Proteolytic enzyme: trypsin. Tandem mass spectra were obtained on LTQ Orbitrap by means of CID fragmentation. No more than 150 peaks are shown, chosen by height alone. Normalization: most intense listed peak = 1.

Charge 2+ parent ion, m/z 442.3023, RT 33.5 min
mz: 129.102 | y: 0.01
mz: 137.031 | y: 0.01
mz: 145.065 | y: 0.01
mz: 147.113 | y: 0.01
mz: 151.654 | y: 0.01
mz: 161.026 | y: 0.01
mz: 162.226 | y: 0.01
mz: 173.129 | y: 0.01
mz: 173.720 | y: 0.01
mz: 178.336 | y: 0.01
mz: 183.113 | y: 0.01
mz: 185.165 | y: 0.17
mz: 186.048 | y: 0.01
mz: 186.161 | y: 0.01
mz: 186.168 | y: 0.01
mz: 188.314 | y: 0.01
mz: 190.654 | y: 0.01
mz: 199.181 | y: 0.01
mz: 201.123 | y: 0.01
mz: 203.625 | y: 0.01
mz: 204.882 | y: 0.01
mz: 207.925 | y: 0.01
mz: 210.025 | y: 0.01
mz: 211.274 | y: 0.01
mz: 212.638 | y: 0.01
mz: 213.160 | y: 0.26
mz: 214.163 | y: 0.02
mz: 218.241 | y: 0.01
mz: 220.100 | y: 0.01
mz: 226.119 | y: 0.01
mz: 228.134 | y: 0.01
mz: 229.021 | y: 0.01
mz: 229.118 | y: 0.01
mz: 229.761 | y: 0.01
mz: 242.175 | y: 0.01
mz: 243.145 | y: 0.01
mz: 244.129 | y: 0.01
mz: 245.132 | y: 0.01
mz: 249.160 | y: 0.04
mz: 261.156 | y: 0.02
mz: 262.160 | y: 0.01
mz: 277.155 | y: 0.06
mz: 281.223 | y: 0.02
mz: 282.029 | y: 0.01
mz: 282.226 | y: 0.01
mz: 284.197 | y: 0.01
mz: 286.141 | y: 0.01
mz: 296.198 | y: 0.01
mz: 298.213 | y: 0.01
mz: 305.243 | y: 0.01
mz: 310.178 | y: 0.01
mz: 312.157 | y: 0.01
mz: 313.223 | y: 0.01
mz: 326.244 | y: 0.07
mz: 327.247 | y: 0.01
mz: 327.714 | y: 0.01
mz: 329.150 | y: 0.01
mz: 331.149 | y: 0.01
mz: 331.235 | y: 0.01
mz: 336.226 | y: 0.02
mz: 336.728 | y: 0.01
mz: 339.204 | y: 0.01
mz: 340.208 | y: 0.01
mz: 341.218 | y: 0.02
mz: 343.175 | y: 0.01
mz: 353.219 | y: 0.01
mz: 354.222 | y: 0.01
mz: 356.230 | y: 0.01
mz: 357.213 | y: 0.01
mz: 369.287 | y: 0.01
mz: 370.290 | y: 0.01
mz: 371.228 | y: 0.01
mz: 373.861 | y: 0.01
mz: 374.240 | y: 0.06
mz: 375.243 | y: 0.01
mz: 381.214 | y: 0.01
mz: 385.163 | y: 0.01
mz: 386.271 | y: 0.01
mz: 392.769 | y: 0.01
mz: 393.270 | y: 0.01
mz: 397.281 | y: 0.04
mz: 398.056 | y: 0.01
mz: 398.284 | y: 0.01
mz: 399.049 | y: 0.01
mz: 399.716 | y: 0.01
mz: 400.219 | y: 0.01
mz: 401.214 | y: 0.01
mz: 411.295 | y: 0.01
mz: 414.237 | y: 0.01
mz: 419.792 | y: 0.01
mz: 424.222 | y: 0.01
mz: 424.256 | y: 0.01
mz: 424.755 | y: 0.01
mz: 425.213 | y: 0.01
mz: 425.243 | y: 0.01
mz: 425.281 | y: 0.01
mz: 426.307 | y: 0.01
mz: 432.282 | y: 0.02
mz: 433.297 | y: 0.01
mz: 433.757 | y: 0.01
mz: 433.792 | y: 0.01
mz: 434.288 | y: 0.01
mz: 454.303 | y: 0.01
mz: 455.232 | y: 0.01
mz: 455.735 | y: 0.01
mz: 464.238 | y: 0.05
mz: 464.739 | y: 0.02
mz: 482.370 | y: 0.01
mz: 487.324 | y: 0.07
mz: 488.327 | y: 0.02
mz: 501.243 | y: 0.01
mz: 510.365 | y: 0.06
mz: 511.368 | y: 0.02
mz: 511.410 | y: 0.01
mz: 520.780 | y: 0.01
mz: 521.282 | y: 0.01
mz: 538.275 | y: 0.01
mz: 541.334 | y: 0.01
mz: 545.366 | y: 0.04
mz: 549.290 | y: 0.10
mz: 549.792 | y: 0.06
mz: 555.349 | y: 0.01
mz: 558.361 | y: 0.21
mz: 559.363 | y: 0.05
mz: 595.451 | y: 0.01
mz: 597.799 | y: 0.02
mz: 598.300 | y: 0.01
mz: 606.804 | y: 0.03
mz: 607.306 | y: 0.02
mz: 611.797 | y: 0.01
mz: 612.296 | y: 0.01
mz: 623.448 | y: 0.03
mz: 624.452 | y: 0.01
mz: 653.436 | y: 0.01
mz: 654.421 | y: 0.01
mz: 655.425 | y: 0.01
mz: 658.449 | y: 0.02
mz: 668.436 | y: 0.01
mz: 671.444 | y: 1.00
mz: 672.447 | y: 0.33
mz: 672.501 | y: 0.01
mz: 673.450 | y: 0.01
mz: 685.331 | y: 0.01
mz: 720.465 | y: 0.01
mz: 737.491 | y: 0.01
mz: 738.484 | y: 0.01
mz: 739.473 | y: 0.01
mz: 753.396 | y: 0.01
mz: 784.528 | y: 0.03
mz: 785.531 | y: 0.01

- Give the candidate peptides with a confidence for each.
  1. VLLALINK	0.99

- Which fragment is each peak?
  129.10 is y1-18 | 147.11 is y1 | 185.17 is a2 | 186.17 is a2 M+1 | 213.16 is b2 | 214.16 is b2 M+1 | 228.13 is IN internal | 243.15 is y2-18 | 244.13 is y2-17 | 245.13 is y2-17 M+1 | 261.16 is y2 | 262.16 is y2 M+1 | 298.21 is LLA internal | 326.24 is b3 | 327.25 is b3 M+1 | 327.71 is y6-17^2+ | 336.23 is y6^2+ | 336.73 is y6^2+ M+1 | 341.22 is LIN internal | 356.23 is y3-18 | 357.21 is y3-17 | 369.29 is a4 | 370.29 is a4 M+1 | 374.24 is y3 | 375.24 is y3 M+1 | 392.77 is y7^2+ | 393.27 is y7^2+ M+1 | 397.28 is b4 | 398.28 is b4 M+1 | 411.30 is LLAL internal | 433.30 is parent-18^2+ | 433.79 is parent-17^2+ | 482.37 is a5 | 487.32 is y4 | 488.33 is y4 M+1 | 510.37 is b5 | 511.37 is b5 M+1 | 541.33 is y5-17 | 558.36 is y5 | 559.36 is y5 M+1 | 595.45 is a6 | 623.45 is b6 | 624.45 is b6 M+1 | 654.42 is y6-17 | 655.43 is y6-17 M+1 | 671.44 is y6 | 672.45 is y6 M+1 | 673.45 is y6 M+2 | 720.47 is b7-17 | 737.49 is b7 | 784.53 is y7 | 785.53 is y7 M+1

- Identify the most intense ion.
  Identity of m/z 671.444: y6 - the last 6 residues (LALINK), charge 1+.

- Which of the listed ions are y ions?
  y1, y2, y3, y4, y5, y6 and y7.

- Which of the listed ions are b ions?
  b2, b3, b4, b5, b6 and b7.

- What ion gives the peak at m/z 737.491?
  It is b7 at m/z 737.491: the first 7 residues (VLLALIN), charge 1+.